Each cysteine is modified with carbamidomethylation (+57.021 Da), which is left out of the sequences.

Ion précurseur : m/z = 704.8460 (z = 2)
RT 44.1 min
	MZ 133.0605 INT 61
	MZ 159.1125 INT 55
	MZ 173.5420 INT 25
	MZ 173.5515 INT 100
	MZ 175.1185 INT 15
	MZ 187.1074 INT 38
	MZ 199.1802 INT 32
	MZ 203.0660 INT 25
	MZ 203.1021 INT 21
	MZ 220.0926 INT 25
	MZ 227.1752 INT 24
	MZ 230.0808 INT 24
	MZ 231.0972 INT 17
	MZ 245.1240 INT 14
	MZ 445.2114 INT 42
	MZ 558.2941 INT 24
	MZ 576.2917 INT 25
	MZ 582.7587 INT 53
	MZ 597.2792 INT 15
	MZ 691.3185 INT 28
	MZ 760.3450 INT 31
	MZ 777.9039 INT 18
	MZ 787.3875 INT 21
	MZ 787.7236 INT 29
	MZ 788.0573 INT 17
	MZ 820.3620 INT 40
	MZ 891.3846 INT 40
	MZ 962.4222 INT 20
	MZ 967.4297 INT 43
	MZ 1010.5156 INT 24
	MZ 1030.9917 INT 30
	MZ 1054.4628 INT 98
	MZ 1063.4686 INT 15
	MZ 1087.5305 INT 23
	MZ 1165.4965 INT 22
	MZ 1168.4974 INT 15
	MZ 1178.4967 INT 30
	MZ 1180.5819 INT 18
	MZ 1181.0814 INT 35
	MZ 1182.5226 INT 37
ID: LLQSFEDQCLR [99%]
Modified residues: only the fixed ones | Mass error: -3.0 ppm | Explained intensity: 33% | Bond coverage: 7 of 10 | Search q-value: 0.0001 | Protein match: NFX1-type zinc finger-containing protein 1 (Znfx1, Q8R151) | Observed mass: 1407.677 Da | Residues the ladder does not order: Q8-L10
Assigned peaks:
1054.46 y8
582.76 y9-H2O^2+
967.43 y7
820.36 y6
1182.52 y9
199.18 a2
691.32 y5
576.29 y4
227.18 b2
1165.50 y9-NH3
175.12 y1

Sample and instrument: Organism(s): Mus musculus. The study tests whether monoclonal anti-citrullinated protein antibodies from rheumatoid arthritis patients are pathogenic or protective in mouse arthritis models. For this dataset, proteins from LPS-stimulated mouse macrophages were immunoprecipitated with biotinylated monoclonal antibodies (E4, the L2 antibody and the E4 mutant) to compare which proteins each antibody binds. LPS-stimulated macrophage membrane/cytosolic protein extract immunoprecipitated with biotinylated antibodies on streptavidin beads; DTT/iodoacetamide, trypsin digestion, C18 desalting; nanoLC C18 50 cm, 80 min gradient, Orbitrap Fusion Lumos. The sample: material: macrophage protein extract; treatment: LPS stimulation overnight; dose: 500 ng/ml LPS; extract: immunoprecipitation with biotinylated monoclonal antibody. Digestion protease: trypsin. Recorded with HCD fragmentation (instrument: Orbitrap Fusion Lumos).